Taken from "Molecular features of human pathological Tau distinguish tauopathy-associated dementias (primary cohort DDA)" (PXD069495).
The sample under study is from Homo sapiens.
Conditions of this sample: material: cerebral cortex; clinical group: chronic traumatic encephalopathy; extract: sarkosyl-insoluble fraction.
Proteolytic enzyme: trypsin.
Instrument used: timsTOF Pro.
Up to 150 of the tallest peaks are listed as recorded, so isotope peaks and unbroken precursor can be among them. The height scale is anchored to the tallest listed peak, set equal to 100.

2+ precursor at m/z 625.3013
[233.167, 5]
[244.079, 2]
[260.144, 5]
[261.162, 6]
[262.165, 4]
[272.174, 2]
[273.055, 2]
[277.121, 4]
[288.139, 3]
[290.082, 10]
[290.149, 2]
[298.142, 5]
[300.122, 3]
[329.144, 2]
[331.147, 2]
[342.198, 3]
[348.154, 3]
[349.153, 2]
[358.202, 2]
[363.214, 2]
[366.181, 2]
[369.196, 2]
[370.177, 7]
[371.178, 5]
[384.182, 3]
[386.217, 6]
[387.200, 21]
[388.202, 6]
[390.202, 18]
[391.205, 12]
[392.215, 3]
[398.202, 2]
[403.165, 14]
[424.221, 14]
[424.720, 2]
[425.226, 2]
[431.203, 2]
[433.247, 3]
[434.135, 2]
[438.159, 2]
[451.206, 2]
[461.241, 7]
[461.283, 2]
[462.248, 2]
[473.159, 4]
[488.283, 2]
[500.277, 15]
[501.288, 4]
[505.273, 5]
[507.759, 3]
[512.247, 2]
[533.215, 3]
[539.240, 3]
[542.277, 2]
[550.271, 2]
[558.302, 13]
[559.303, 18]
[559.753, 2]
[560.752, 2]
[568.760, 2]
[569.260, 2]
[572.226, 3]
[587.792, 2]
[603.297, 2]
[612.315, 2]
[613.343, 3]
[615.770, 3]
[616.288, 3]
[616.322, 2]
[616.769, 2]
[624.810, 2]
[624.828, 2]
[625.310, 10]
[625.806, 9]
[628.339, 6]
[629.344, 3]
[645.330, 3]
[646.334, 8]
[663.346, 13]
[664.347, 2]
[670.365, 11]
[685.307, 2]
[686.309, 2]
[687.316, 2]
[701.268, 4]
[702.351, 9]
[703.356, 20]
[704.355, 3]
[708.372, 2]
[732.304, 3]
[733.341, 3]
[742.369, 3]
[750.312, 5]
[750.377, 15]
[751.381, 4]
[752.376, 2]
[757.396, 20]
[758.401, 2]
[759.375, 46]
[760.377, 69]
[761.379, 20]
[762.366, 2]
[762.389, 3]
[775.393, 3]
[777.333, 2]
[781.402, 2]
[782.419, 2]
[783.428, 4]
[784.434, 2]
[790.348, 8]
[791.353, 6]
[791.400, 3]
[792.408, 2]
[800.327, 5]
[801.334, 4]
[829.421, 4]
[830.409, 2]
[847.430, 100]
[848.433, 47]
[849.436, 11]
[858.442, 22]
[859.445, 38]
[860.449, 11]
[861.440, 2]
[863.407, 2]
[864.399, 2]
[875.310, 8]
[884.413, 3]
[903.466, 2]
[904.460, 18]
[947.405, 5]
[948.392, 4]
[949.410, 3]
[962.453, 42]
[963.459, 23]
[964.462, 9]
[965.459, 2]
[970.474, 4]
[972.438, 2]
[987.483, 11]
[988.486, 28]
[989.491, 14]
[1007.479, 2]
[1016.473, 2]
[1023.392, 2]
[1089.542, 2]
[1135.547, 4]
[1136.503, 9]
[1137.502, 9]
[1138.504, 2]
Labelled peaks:
290.149	y2 +DR
387.200	y3 +P
500.277	y4 +I
663.346	y5 +Y
750.377	y6 +S
847.430	y7 +P
424.221	y7++
962.453	y8 +D
1136.503	y9 +C[Propionamide]
568.760	y9++
288.139	b2 +IC[Propionamide]
403.165	b3 +D
750.312	b6 +PSY
863.407	b7 +I
370.177	y3-NH3
645.330	y5-H2O
733.341	y6-NH3
829.421	y7-H2O
830.409	y7-NH3
559.753	y9-H2O++
732.304	b6-H2O
260.144	a2
616.288	precursor-H2O++
348.154	internal-PSY
461.241	internal-PSYI
388.202	y3 13C
424.720	y7++ 13C
425.226	y7++ 13C2
462.248	internal-PSYI 13C
569.260	y9++ 13C
664.347	y5 13C
751.381	y6 13C
848.433	y7 13C
849.436	y7 13C2
963.459	y8 13C
964.462	y8 13C2
965.459	y8 13C3
1137.502	y9 13C
1138.504	y9 13C2
Candidate sequences:
1. IC[Propionamide]DPSYIPDR, 99%
PTMs: propionamide on C2
Monoisotopic mass: 1248.5809 Da
Precursor error: +5.7 ppm
Explained intensity: 38%
Bonds covered: 8 of 9
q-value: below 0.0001
From protein: Rab GDP dissociation inhibitor alpha (GDI1, P31150)
Neutral mass: 1248.588 Da